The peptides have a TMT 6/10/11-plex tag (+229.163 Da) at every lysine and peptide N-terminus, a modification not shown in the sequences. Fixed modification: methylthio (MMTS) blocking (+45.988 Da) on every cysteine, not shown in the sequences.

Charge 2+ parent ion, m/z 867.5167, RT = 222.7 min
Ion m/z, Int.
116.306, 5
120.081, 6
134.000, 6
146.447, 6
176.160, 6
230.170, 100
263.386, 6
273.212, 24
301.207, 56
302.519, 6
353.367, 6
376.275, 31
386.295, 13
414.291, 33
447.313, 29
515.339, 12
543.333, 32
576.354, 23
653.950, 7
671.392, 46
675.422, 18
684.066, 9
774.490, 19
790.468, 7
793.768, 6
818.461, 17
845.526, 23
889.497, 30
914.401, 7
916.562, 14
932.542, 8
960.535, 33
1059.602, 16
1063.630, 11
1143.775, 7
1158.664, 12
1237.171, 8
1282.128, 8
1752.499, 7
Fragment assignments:
* 120.081 = imm(F)
* 230.170 = intact tag
* 273.212 = a1
* 301.207 = b1
* 376.275 = y1
* 386.295 = a2
* 414.291 = b2
* 447.313 = y2
* 515.339 = a3
* 543.333 = b3
* 576.354 = y3
* 671.392 = b4
* 675.422 = y4
* 774.490 = y5
* 790.468 = a5
* 818.461 = b5
* 845.526 = y6
* 889.497 = b6
* 916.562 = y7
* 932.542 = a7
* 960.535 = b7
* 1059.602 = b8
* 1063.630 = y8
* 1158.664 = b9
Rank 1: ALEQFAAVVEAK (0.99)
Precursor error: +3.4 ppm
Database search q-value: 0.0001
Protein: Very long-chain specific acyl-CoA dehydrogenase, mitochondrial (ACADVL, G1SS41)

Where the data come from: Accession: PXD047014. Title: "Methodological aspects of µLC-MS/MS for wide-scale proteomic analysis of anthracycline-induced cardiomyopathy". Sample: Oryctolagus cuniculus. Sample details: strain: New Zealand White; material: left ventricular myocardium; tmt channels: daunorubicin-treated and saline control, 3 animals each. The digestion used trypsin. Recorded with HCD fragmentation (instrument: Q Exactive).